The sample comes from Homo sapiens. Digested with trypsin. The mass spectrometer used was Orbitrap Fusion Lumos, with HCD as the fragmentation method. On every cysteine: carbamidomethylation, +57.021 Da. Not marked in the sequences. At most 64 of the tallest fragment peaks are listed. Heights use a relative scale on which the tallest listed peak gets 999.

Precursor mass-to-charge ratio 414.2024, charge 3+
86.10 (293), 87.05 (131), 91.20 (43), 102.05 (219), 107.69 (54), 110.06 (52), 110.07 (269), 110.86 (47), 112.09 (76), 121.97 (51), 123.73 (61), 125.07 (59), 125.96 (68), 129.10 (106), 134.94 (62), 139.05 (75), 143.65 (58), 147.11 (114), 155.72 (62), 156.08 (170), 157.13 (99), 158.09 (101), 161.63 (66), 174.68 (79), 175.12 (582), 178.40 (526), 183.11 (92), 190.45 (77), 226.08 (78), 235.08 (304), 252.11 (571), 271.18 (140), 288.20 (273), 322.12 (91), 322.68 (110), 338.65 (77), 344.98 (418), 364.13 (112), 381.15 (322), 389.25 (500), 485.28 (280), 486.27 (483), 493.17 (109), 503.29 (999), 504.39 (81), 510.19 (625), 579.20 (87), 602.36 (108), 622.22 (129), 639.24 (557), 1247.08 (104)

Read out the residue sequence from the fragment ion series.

The precursor at m/z 414.2024, charge 3+, has a neutral mass of 1239.585 Da.

Beginning at water plus a proton (19.018), read the y ions from the C-terminus:
y1 175.12: +156.10 = R
y2 288.20: +113.08 = L/I
y3 389.25: +101.05 = T
y4 503.29: +114.04 = N
y5 602.36: +99.07 = V
The whole peptide (MH+) lies 638.23 above the last y ion, matching a stretch that the mass alone does not identify

The b ladder begins at 1.007 (a proton) and is read from the N-terminus:
b2 252.11: +251.10 = possibly H + N (order not shown)
b3 381.15: +129.04 = E
b4 510.19: +129.04 = E
b5 639.24: +129.05 = E

That gives <251.10>EEEVNTLR; these steps do not settle the rest. Leu and Ile weigh the same, so both are written L.

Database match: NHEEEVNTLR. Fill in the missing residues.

The gap of 251.10 is NH, calculated 251.102.
The whole peptide comes to 1239.584 Da, against 1239.585 measured.

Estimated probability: 0.99
Fragment annotation: 86.10 -> immonium L/I, 87.05 -> a_1, 102.05 -> immonium E, 110.07 -> immonium H, 112.09 -> immonium R-NH3, 158.09 -> y_1-NH3, 175.12 -> y_1, 235.08 -> b_2-NH3, 252.11 -> b_2, 271.18 -> y_2-NH3, 288.20 -> y_2, 364.13 -> b_3-NH3, 381.15 -> b_3, 389.25 -> y_3, 485.28 -> y_4-H2O, 486.27 -> y_4-NH3, 493.17 -> b_4-NH3, 503.29 -> y_4, 510.19 -> b_4, 602.36 -> y_5, 622.22 -> b_5-NH3, 639.24 -> b_5